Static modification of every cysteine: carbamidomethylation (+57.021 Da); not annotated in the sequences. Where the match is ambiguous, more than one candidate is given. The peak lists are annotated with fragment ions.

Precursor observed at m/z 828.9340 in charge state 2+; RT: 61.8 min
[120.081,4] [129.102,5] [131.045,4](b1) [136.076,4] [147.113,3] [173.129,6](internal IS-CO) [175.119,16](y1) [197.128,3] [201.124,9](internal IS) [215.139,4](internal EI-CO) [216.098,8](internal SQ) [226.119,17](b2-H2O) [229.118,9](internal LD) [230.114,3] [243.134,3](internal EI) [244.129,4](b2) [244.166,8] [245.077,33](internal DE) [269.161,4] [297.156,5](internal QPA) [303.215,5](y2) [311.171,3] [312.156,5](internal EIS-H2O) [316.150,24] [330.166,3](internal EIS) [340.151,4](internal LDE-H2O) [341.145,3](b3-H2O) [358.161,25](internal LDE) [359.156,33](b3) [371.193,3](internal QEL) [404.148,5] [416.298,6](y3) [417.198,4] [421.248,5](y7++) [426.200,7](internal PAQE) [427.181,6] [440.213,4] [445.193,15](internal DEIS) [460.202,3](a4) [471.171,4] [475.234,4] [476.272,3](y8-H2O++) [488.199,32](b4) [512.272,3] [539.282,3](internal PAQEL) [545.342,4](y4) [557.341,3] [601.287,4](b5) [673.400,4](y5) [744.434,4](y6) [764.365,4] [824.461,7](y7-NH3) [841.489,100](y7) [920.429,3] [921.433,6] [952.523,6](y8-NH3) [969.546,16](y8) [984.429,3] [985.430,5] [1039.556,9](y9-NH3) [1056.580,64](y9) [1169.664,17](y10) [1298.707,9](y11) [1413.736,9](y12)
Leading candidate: [Carbamyl]-SLDEISQPAQELKR 99%
PTMs: carbamylation on the N-terminus | Chemical formula: C69H117N21O26 | Calculated monoisotopic mass: 1655.8479 Da | Error: +3.4 ppm | Explained intensity: 82% | Species: Homo sapiens | Order taken from the database: none

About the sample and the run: Species of origin: Homo sapiens. Conditions of this sample: clinical group: histologically normal; time: fetal; material: heart; extract: basic reversed-phase peptide fractionation; method: basic reversed-phase fractionation, LTQ Orbitrap Elite; fraction: 23. The digestion used trypsin. Ion dissociation was performed by HCD.